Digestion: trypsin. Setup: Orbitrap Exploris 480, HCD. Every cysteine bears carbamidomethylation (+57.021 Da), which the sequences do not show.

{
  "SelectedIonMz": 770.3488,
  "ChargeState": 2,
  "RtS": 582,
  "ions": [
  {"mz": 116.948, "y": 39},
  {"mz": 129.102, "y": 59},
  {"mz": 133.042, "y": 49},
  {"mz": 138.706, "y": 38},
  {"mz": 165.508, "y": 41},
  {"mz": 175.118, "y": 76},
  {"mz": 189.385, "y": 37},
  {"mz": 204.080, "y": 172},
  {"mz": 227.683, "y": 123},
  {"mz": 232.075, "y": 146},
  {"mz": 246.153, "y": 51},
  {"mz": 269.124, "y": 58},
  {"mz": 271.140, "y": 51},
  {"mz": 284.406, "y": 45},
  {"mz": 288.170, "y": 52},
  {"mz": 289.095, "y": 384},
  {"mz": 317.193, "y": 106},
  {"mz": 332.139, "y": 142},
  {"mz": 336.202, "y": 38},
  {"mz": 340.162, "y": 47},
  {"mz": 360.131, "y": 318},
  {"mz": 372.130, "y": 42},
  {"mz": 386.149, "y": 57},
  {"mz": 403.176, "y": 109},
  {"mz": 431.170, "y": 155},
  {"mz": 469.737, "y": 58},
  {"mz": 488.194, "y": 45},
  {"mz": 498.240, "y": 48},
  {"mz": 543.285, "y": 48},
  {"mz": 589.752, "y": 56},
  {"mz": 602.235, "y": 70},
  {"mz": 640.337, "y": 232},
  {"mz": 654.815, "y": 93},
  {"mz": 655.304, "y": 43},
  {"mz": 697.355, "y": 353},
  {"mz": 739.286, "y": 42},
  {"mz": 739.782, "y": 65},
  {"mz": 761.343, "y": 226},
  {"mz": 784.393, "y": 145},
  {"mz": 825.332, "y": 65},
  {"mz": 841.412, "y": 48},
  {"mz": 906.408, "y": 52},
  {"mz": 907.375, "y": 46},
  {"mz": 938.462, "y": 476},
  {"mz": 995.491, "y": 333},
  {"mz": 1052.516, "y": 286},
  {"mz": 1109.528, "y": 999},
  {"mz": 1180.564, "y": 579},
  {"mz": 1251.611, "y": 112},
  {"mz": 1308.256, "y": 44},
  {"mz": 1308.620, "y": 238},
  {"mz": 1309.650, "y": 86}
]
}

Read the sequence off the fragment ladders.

Precursor neutral mass is 1538.683 Da (m/z 770.3488, charge state 2+).

y series | from C-terminus | start H2O + H+ (19.018):
y1 175.118: +156.100 = R
y2 246.153: +71.035 = A
y3 317.193: +71.040 = A
y5 543.285: +226.092 = a gap (could be E + P, in either order)
y6 640.337: +97.052 = P
y7 697.355: +57.018 = G
y8 784.393: +87.038 = S
y9 841.412: +57.019 = G
y10 938.462: +97.050 = P
y11 995.491: +57.029 = G
y12 1052.516: +57.025 = G
y13 1109.528: +57.012 = G
y14 1180.564: +71.036 = A
y15 1251.611: +71.047 = A
y16 1308.620: +57.009 = G
Going from the last y ion to the whole peptide (MH+): 231.07 = a gap (could be A + C(+57.02), in either order)

b ladder from the N-terminus, baseline proton = 1.007:
b2 232.075: +231.068 = a gap (could be A + C(+57.02), in either order)
b3 289.095: +57.020 = G
b4 360.131: +71.036 = A
b5 431.170: +71.039 = A
b6 488.194: +57.024 = G
b ion 602.235: +114.041 = a gap consistent with N, or G + G

Putting the steps together: (231.068 Da)GAAGGGPGSGP(226.092 Da)AAR. This is not a full sequence.

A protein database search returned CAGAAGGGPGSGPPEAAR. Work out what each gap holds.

C[+57.0215]A accounts for the 231.068 gap (calc. 231.068).
PE accounts for the 226.092 gap (calc. 226.095).
Total: 1538.690 Da calculated, 1538.683 Da from the precursor.

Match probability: 99%
Annotation: y1 = 175.118, y2 = 246.153, y3 = 317.193, y5 = 543.285, y6 = 640.337, y7 = 697.355, y8 = 784.393, y9 = 841.412, y10 = 938.462, y10^2 = 469.737, y11 = 995.491, y11^2 = 498.240, y12 = 1052.516, y13 = 1109.528, y14 = 1180.564, y15 = 1251.611, y16 = 1308.620, y16^2 = 654.815, b2 = 232.075, b3 = 289.095, b4 = 360.131, b5 = 431.170, b6 = 488.194, b8 = 602.235, b11-18 = 825.332, a1 = 133.042, a2 = 204.080, a4 = 332.139, a5 = 403.176, parent-18^2 = 761.343, int(GGGP) = 269.124, int(AGAA) = 271.140